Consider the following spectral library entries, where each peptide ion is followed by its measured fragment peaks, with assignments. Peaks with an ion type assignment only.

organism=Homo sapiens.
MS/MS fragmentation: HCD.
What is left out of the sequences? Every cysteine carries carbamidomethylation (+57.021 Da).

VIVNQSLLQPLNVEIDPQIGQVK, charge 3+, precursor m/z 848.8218
101.072	94	Q immonium
129.103	88	y1-18
130.087	31	y1-17
147.113	104	y1
173.130	210	internal-SL-28
183.114	26	internal-SL-18
183.150	225	internal-PL-28
185.166	228	a2
186.124	159	internal-VN-28
200.140	134	internal-LN-28
201.124	171	internal-SL
211.145	166	internal-PL
213.161	263	b2
214.119	115	internal-VN
226.120	55	internal-QP
228.135	123	internal-LN
229.119	108	internal-VE
242.151	52	internal-LQ
243.110	133	internal-NQ
246.182	98	y2
312.230	90	b3
325.188	412	internal-PLN
327.204	38	internal-IVN
339.205	101	internal-LQP
341.147	26	internal-DPQ
342.179	37	internal-VNQ
342.202	34	internal-VEI
343.162	115	internal-NVE
374.240	34	y3
385.234	130	y7^2
424.257	107	internal-PLNV
429.209	27	internal-VNQS
431.264	267	y4
455.265	34	internal-IVNQ
524.283	51	internal-PQIGQ
544.347	146	y5
553.300	105	internal-PLNVE
554.335	36	b5
623.357	89	b6-18
641.364	56	b6
655.378	99	y6-17
736.439	57	b7-18
737.429	29	b7-17
754.449	231	b7
769.460	999	y7
775.437	165	y14^2
867.532	110	b8
884.485	379	y8
978.567	56	b9-17
995.594	260	b9
997.574	358	y9
1108.615	49	y10-18
1126.618	388	y10
1225.681	168	y11
1339.727	279	y12
1549.860	103	y14
P(correct): 99%

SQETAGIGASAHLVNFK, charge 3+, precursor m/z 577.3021
101.072	95	Q immonium
102.056	52	E immonium
110.072	91	H immonium
120.082	301	F immonium
129.067	57	internal-AG
129.103	155	y1-18
130.087	108	y1-17
143.119	193	internal-GI-28
145.098	105	internal-TA-28
147.114	183	y1
171.114	56	internal-GI
173.093	142	internal-TA
185.166	189	internal-LV-28
188.104	62	a2
198.088	71	b2-18
199.072	188	b2-17
203.104	55	internal-ET-28
213.088	118	internal-ET-18
213.161	103	internal-LV
216.099	999	b2
228.135	47	internal-GIG
230.115	223	internal-TAG
231.099	76	internal-ET
242.151	154	internal-AGI
258.110	130	internal-QE
294.183	129	y2
328.116	86	b3-17
341.147	140	internal-QET-18
345.142	148	b3
359.158	133	internal-QET
379.223	53	y6^2
391.199	40	y3-17
408.226	231	y3
458.258	80	y8^2
493.778	48	y9^2
507.295	155	y4
522.288	366	y10^2
607.342	367	y12^2
620.381	127	y5
642.860	233	y13^2
687.339	171	b7
693.383	123	y14^2
748.901	73	y15-18^2
749.401	96	y15-18^2 isotope
757.440	189	y6
757.909	83	y15^2
813.423	47	y16-17^2
828.477	115	y7
915.511	252	y8
986.547	117	y9
1026.550	45	y10-17
1043.569	737	y10
1156.650	51	y11
1213.680	115	y12
P(correct): 99%

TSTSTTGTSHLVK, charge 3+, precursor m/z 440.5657
110.072	133	H immonium
129.102	140	y1-18
130.086	231	y1-17
147.113	270	y1
159.076	42	internal-TG
161.092	999	a2
171.077	349	b2-18
175.107	71	internal-TT-28
185.092	73	internal-TT-18
189.087	615	b2
203.103	78	internal-TT
225.098	59	internal-SH
246.181	138	y2
248.666	33	y4^2
251.150	56	internal-HL
272.124	228	b3-18
292.182	43	y5^2
326.145	30	internal-TSH
338.182	72	internal-SHL
342.705	27	y6^2
359.154	43	b4-18
359.265	101	y3
362.211	28	y7-18^2
371.217	79	y7^2
383.165	52	internal-GTSH
412.735	146	y8-18^2
421.741	169	y8^2
437.250	26	internal-SHLV
463.259	115	y9-18^2
472.265	102	y9^2
496.325	110	y4
506.778	42	y10-18^2
515.781	90	y10^2
566.306	59	y11^2
583.363	156	y5
684.405	148	y6
723.416	67	y7-18
741.425	651	y7
842.474	474	y8
925.513	33	y9-18
943.524	240	y9
1030.548	107	y10
P(correct): 99%

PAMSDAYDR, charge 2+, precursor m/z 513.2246
104.054	77	M immonium
112.088	19	R-17 immonium
136.076	243	Y immonium
141.103	817	a2
158.093	27	y1-17
159.077	56	internal-DA-28
169.098	997	b2
175.120	411	y1
187.072	47	internal-DA
273.121	24	y2-17
290.148	21	y2
300.139	81	b3
334.108	17	internal-MSD
387.170	17	b4
436.183	22	y3-17
453.212	49	y3
502.199	52	b5
524.249	388	y4
639.277	179	y5
708.301	18	y6-18
726.309	605	y6
839.340	17	y7-18
840.327	17	y7-17
857.350	999	y7
910.373	24	y8-18
928.387	912	y8
P(correct): 99%